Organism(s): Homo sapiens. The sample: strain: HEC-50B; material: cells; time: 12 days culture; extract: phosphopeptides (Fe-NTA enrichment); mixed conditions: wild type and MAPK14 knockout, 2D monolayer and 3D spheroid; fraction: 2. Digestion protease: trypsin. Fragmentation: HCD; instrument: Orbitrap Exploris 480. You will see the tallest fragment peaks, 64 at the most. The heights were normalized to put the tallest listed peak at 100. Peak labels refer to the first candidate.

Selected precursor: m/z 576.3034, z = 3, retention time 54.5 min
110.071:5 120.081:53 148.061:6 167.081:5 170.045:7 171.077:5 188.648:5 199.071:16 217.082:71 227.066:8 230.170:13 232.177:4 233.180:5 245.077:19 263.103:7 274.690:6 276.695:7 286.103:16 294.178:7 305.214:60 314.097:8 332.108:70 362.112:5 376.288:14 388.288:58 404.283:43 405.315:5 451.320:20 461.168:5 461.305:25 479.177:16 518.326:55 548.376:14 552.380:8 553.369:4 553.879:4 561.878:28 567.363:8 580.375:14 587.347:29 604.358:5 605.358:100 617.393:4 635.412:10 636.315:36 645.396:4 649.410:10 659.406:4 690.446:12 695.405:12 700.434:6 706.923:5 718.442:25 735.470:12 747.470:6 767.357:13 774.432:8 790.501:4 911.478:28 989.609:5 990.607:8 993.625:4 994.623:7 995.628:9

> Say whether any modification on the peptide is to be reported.
Yes, the peptide bears a TMTpro tag on the N-terminus, a TMTpro tag on K5 and phosphorylation on S8.

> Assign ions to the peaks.
| m/z | ion |
|---|---|
| 120.081 | imm. F |
| 148.061 | y1 |
| 217.082 | y2-H3PO4 |
| 263.103 | internal FD |
| 305.214 | cleaved tag |
| 332.108 | y3-H3PO4 |
| 376.288 | a1 |
| 404.283 | b1 |
| 479.177 | y4-H3PO4 |
| 518.326 | b2 |
| 552.380 | internal K[TMTpro]F-CO |
| 567.363 | b5-NH3²⁺ |
| 580.375 | internal K[TMTpro]F |
| 587.347 | b3-H2O |
| 605.358 | b3 |
| 649.410 | b6²⁺ |
| 690.446 | a4 |
| 695.405 | internal K[TMTpro]FD |
| 700.434 | b4-H2O |
| 706.923 | b7²⁺ |
| 718.442 | b4 |
| 747.470 | internal NSIK[TMTpro] |
| 911.478 | y5-H3PO4 |

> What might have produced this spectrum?
[TMTpro]-VNSIK[TMTpro]FDS[Phospho]E
Reliability: 99%

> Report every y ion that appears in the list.
y1.

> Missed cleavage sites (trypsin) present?
1; cleavage was missed after K5.

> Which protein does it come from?
Nucleolar and coiled-body phosphoprotein 1 (NOLC1, Q14978), residues 691 to 699.

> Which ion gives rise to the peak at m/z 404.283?
Assignment for m/z 404.283: b1, i.e. the first residue (V), charge 1+.